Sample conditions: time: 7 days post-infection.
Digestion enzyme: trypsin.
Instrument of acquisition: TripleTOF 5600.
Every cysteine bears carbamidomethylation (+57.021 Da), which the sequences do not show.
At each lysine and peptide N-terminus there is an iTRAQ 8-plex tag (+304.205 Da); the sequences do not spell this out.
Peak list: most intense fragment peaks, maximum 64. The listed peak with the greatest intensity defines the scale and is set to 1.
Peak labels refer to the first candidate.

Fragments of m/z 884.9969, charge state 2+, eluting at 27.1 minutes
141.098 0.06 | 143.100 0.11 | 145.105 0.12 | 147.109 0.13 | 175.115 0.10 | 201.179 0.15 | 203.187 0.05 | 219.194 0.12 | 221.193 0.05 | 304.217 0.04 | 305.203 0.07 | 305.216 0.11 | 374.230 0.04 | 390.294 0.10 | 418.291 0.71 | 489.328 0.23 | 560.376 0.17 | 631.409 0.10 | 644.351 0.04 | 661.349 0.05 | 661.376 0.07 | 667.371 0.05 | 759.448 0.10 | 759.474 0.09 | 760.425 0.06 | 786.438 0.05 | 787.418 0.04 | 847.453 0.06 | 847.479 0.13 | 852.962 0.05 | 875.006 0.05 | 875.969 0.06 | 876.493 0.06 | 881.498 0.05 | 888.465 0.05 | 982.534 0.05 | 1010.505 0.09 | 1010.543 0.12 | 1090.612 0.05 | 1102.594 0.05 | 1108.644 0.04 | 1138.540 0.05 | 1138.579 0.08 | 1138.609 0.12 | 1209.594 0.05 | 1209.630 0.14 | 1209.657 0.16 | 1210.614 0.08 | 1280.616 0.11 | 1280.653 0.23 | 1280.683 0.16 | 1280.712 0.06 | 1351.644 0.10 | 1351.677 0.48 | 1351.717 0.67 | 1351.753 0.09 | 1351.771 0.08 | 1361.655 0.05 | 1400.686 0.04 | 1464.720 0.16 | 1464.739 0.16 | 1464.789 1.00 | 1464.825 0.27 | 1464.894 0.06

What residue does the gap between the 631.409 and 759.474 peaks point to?
A gap of 128.065 fits glutamine (Q), residue mass 128.059.

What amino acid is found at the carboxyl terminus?
Arginine, written R.

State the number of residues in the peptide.
It has 15 residues.

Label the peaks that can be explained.
175.12 is y1, 661.38 is y7, 760.43 is y8, 847.45 is y9, 1010.54 is y10, 1138.58 is y11, 1209.63 is y12, 1280.65 is y13, 1351.68 is y14, 418.29 is b1, 489.33 is b2, 560.38 is b3, 631.41 is b4, 759.47 is b5, 1108.64 is b8, 1209.66 is b9, 1090.61 is b8-18, 390.29 is a1, 876.49 is p-17(2+)

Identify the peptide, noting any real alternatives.
IAAAQYSVTGSAVAR
Match probability: 99%

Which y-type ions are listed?
y1, y7, y8, y9, y10, y11, y12, y13 and y14.

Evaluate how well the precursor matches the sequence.
Error +0.4 ppm vs. calculated m/z 884.9966.